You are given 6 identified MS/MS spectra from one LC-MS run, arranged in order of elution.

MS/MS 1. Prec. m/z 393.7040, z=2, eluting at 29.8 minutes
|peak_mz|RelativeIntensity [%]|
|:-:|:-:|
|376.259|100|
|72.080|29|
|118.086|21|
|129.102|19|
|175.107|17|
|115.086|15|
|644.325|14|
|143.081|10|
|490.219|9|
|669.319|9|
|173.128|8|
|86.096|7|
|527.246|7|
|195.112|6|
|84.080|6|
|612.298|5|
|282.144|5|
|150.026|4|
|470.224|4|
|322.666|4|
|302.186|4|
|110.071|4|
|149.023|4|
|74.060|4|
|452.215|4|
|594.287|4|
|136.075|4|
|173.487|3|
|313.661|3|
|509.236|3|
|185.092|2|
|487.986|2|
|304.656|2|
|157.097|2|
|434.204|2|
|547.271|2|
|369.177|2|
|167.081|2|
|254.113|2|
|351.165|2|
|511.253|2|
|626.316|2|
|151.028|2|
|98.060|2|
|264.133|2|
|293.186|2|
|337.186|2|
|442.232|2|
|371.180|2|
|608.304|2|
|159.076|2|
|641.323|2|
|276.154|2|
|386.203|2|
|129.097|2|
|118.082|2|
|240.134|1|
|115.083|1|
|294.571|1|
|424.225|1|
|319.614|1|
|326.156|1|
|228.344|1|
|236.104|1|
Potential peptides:
- AAPPSSTGV [99%]
Modifications: none
Chemical formula: C33H55N9O13
Intensity explained: 41%
Bond coverage: 6 of 8
Order taken from the database: none
Peaks accounted for: 72.080 [immonium V] | 74.060 [immonium T] | 115.086 [a2] | 118.086 [y1] | 143.081 [b2] | 157.097 [y2-H2O] | 175.107 [y2] | 240.134 [b3] | 264.133 [internal PPS-H2O] | 276.154 [y3] | 282.144 [internal PPS] | 337.186 [b4] | 369.177 [internal PPSS] | 470.224 [internal PPSST] | 511.253 [b6] | 527.246 [internal PPSSTG] | 547.271 [y6] | 594.287 [b7-H2O] | 612.298 [b7] | 626.316 [y7-H2O] | 641.323 [a8] | 644.325 [y7] | 669.319 [b8]

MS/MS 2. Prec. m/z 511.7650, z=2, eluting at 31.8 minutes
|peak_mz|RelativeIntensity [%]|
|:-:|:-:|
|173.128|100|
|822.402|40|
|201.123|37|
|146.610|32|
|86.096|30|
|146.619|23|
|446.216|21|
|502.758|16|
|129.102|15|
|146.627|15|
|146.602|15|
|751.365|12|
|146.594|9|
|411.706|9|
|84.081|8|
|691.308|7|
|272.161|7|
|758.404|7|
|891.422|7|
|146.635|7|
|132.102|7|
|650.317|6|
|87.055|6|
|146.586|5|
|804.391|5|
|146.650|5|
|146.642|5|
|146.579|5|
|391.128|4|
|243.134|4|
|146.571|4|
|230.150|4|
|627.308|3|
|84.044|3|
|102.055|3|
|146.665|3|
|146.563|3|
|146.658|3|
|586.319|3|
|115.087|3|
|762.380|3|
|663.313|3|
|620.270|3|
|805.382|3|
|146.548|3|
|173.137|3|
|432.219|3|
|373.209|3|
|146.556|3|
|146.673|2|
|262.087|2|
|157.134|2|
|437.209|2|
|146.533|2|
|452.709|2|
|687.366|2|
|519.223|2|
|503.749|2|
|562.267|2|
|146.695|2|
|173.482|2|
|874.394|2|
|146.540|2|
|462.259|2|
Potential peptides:
- SLATKM(+15.99)NEL [98%]
Modifications: oxidation on M6
Chemical formula: C42H75N11O16S
Intensity explained: 64%
Bond coverage: 5 of 8
Order taken from the database: S1-L2, K5-N7
Peaks accounted for: 84.044 [immonium E-H2O] | 84.081 [immonium K-NH3] | 86.096 [immonium L/I] | 87.055 [immonium N] | 102.055 [immonium E] | 132.102 [y1] | 173.128 [a2] | 201.123 [b2] | 230.150 [internal TK] | 243.134 [y2-H2O] | 262.087 [internal M(+15.99)N] | 272.161 [b3] | 373.209 [b4] | 391.128 [internal M(+15.99)NE] | 411.706 [y7++] | 437.209 [b8-H2O++] | 446.216 [b8++] | 502.758 [precursor-H2O++] | 519.223 [internal KM(+15.99)NE] | 586.319 [y5-CH4SO] | 650.317 [y5] | 687.366 [y6-CH4SO] | 751.365 [y6] | 758.404 [y7-CH4SO] | 762.380 [b7] | 804.391 [y7-H2O] | 805.382 [y7-NH3] | 822.402 [y7] | 874.394 [b8-NH3] | 891.422 [b8]

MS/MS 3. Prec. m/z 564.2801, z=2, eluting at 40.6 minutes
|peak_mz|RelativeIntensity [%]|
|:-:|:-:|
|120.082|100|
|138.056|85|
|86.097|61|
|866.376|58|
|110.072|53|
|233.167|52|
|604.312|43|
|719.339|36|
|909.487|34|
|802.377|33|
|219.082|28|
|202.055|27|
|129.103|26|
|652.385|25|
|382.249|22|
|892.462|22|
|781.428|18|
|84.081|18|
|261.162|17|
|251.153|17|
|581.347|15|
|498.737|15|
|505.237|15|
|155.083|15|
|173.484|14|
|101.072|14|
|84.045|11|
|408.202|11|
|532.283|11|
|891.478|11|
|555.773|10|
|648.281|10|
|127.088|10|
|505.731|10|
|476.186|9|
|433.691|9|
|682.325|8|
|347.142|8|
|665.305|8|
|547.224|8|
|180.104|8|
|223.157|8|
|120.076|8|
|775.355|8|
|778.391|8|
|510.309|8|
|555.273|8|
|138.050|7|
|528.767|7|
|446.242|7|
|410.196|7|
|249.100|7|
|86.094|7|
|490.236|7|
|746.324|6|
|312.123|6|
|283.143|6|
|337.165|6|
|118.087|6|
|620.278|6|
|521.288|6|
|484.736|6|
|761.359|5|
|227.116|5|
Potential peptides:
- AM(+15.99)QEAAQHLL [99%]
Modifications: oxidation on M2
Chemical formula: C47H78N14O16S
Intensity explained: 38%
Bond coverage: 8 of 9
Order taken from the database: H8-L9
Peaks accounted for: 84.045 [immonium E-H2O] | 86.097 [immonium L/I] | 101.072 [immonium Q] | 110.072 [immonium H] | 155.083 [b2-CH4SO] | 219.082 [b2] | 283.143 [b3-CH4SO] | 337.165 [internal AQH] | 347.142 [b3] | 382.249 [y3] | 446.242 [y8-H2O++] | 476.186 [b4] | 498.737 [b9++] | 510.309 [y4] | 528.767 [y9++] | 532.283 [precursor-CH4SO++] | 547.224 [b5] | 555.773 [precursor-NH3++] | 581.347 [y5] | 652.385 [y6] | 682.325 [b7-CH4SO] | 746.324 [b7] | 781.428 [y7] | 891.478 [y8-H2O] | 892.462 [y8-NH3] | 909.487 [y8]
Apparently also in the isolation window: FLM(+15.99)DSRNEV [z=2] - 118.087 [y1] | 261.162 [b2] | 408.202 [b3] | 604.312 [y5] | 719.339 [y6] | 866.376 [y7]

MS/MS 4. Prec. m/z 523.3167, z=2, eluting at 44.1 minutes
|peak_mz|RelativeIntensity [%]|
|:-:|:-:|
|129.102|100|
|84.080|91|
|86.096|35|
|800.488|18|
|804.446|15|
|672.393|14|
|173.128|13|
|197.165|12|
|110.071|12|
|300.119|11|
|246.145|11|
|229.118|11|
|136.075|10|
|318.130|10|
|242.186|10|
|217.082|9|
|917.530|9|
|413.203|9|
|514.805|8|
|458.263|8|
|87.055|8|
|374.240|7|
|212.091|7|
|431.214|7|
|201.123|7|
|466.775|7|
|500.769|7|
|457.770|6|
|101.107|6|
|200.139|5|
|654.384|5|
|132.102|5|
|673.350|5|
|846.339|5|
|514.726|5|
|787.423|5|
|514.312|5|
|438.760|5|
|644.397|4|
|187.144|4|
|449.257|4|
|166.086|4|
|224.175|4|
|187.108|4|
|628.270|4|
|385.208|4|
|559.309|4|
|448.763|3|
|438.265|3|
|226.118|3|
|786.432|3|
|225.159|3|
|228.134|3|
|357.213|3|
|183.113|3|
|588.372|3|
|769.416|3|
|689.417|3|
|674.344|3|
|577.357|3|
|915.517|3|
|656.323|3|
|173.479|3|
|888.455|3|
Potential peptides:
- KLSETLKNL [99%]
Modifications: none
Chemical formula: C46H84N12O15
Intensity explained: 56%
Bond coverage: 7 of 8
Order taken from the database: S3-E4
Peaks accounted for: 84.080 [immonium K-NH3] | 86.096 [immonium L/I] | 87.055 [immonium N] | 101.107 [a1] | 132.102 [y1] | 224.175 [b2-H2O] | 225.159 [b2-NH3] | 228.134 [y2-H2O] | 229.118 [y2-NH3] | 242.186 [b2] | 246.145 [y2] | 300.119 [internal SET-H2O] | 318.130 [internal SET] | 357.213 [y3-NH3] | 374.240 [y3] | 431.214 [internal LSET] | 448.763 [b8-H2O++] | 449.257 [b8-NH3++] | 457.770 [b8++] | 458.263 [b4] | 514.312 [precursor-H2O++] | 514.805 [precursor-NH3++] | 559.309 [b5] | 588.372 [y5] | 644.397 [a6] | 654.384 [b6-H2O] | 672.393 [b6] | 786.432 [y7-H2O] | 787.423 [y7-NH3] | 800.488 [b7] | 804.446 [y7] | 917.530 [y8]

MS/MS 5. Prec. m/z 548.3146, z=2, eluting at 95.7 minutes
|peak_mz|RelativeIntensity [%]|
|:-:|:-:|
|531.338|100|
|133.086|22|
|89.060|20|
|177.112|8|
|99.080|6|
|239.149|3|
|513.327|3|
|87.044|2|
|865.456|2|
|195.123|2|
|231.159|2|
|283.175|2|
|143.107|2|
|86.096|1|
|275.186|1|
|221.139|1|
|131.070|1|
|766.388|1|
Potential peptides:
- RLADYFVLV [90%]
Modifications: none
Chemical formula: C53H82N12O13
Intensity explained: 3%
Bond coverage: 2 of 8
Order taken from the database: R1-F6, L8-V9
Peaks accounted for: 86.096 [immonium L/I] | 766.388 [b6] | 865.456 [b7]

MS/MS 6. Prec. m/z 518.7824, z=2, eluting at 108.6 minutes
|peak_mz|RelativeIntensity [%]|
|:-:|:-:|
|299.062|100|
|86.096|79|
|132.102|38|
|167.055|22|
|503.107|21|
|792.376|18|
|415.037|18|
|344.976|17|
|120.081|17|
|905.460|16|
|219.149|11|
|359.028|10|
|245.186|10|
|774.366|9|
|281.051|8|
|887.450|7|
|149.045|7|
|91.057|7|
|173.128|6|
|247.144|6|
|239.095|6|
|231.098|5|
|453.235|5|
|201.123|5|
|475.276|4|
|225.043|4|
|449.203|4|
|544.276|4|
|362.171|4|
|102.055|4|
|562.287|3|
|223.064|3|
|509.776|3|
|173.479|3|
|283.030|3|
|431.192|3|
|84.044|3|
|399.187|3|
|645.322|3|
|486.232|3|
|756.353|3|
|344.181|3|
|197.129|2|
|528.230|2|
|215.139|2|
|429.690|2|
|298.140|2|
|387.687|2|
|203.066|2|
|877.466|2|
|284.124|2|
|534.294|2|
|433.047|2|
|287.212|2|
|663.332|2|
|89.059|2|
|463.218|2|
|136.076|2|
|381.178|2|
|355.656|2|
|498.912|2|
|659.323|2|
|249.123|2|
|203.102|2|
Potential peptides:
- FVDSITELL [99%]
Modifications: none
Chemical formula: C48H77N9O16
Intensity explained: 51%
Bond coverage: 7 of 8
Order taken from the database: F1-V2
Peaks accounted for: 84.044 [immonium E-H2O] | 86.096 [immonium L/I] | 102.055 [immonium E] | 120.081 [immonium F] | 132.102 [y1] | 173.128 [internal SI-CO] | 197.129 [internal IT-H2O] | 201.123 [internal SI] | 203.066 [internal DS] | 203.102 [internal TE-CO] | 215.139 [internal IT] | 219.149 [a2] | 231.098 [internal TE] | 245.186 [y2] | 247.144 [b2] | 344.181 [internal ITE] | 362.171 [b3] | 431.192 [b4-H2O] | 449.203 [b4] | 475.276 [y4] | 509.776 [precursor-H2O++] | 534.294 [a5] | 544.276 [b5-H2O] | 562.287 [b5] | 645.322 [b6-H2O] | 663.332 [b6] | 774.366 [b7-H2O] | 792.376 [b7] | 877.466 [a8] | 887.450 [b8-H2O] | 905.460 [b8]

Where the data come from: Sample: Homo sapiens. The study characterises the HLA class I immunopeptidome of an Ewing sarcoma cell line expressing HLA-A*02:01 to find presented epitopes of the tumour-associated antigen LOXHD1. Cells were analysed before and after interferon gamma exposure, and the eluted peptides were fractionated into pools before LC-MS. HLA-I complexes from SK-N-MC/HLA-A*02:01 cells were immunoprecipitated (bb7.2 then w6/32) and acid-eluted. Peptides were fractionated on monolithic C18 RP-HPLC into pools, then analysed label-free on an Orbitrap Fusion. Sample details: run type: fraction series; strain: SK-N-MC expressing HLA-A*02:01; material: cells; health: Ewing sarcoma; treatment: interferon gamma; dose: 100 IU/mL; time: 24 h; extract: HLA class I peptides (bb7.2 immunoprecipitation); fraction: 8. Digestion protocol: none (no protease). For these measurements the instrument was Orbitrap Fusion and fragmentation was done by HCD.